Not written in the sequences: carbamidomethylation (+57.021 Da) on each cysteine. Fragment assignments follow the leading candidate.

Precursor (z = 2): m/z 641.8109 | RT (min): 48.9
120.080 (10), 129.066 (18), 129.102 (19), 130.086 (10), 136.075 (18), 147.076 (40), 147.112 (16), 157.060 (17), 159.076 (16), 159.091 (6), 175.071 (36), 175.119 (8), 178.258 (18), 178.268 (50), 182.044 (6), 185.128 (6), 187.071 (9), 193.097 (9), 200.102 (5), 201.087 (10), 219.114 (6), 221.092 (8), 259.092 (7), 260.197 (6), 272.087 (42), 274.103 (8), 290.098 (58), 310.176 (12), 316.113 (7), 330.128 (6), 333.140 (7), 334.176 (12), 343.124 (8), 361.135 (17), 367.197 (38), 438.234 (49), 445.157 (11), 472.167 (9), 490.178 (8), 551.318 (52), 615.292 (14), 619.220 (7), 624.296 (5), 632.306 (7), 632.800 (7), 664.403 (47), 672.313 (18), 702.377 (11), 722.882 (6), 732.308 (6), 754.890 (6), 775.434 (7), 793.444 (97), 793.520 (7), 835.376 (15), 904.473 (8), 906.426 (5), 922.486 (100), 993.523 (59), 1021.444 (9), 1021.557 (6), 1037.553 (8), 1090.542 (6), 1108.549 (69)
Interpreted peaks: 147.112 y(1), 310.176 y(2), 367.197 y(3), 438.234 y(4), 551.318 y(5), 664.403 y(6), 793.444 y(7), 922.486 y(8), 993.523 y(9), 1108.549 y(10), 175.071 b(2), 290.098 b(3), 361.135 b(4), 490.178 b(5), 619.220 b(6), 732.308 b(7), 129.102 y(1)-H2O, 130.086 y(1)-NH3, 775.434 y(7)-H2O, 904.473 y(8)-H2O, 1090.542 y(10)-H2O, 157.060 b(2)-H2O, 272.087 b(3)-H2O, 343.124 b(4)-H2O, 472.167 b(5)-H2O, 147.076 a(2), 333.140 a(4), 632.800 prec-H2O++, 129.066 int(AG), 159.076 int(DA-CO), 185.128 int(LA), 187.071 int(DA), 193.097 int(GY-CO), 201.087 int(AE), 221.092 int(GY), 259.092 int(EE), 274.103 int(SDA), 316.113 int(DAE), 330.128 int(AEE), 445.157 int(DAEE), 136.075 imm. Y
Putative peptide: SSDAEEILAGYK, probability 99%
Modifications: none | Precursor mass error: -1.3 ppm | Explained intensity: 80% | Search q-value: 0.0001 | Source protein: Asparagine--tRNA ligase, cytoplasmic (NARS1, A0A2I3LUD7) | Residues the ladder does not order: none

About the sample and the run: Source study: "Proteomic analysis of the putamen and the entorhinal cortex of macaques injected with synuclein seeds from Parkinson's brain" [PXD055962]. Recorded for this sample: organism: Papio (baboon). Protein cleavage by trypsin. Spectra were acquired by HCD fragmentation; the instrument was Orbitrap Fusion Lumos.